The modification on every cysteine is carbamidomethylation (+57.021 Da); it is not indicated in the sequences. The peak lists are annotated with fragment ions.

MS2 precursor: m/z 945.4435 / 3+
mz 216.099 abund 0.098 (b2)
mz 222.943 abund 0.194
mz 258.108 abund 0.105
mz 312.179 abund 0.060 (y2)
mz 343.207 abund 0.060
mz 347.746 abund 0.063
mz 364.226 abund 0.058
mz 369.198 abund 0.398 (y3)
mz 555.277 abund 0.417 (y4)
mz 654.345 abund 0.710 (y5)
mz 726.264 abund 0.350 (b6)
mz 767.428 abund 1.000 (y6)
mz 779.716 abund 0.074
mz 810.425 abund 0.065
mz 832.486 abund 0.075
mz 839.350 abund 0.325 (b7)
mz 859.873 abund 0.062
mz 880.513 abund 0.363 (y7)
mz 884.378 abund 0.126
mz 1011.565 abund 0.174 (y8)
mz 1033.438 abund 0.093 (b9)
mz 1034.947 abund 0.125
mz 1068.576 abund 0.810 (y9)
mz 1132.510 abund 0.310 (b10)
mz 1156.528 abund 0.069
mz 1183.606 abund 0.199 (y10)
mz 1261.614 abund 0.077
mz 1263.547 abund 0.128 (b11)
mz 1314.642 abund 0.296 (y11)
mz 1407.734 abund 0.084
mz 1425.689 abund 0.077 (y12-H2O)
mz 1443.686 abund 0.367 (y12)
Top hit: SQDEEHIGHVMKEMDGMIIVWGHR (confidence 99%)
Elemental formula: C121H188N36O37S3
Monoisotopic mass: 2833.3098 Da
Backbone bonds with an ion: 17 of 23
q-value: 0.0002

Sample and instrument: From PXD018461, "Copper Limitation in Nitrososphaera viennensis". The biological source of the sample is Nitrososphaera viennensis EN76. Sample details: strain: EN76; material: cells; treatment: copper limitation (TETA chelator); time: 13 days; extract: TRIzol protein extract. The peptides result from digestion with trypsin. Spectra from Q Exactive Plus. Multiply charged fragments may be listed at their singly charged m/z, since the data were charge-deconvoluted.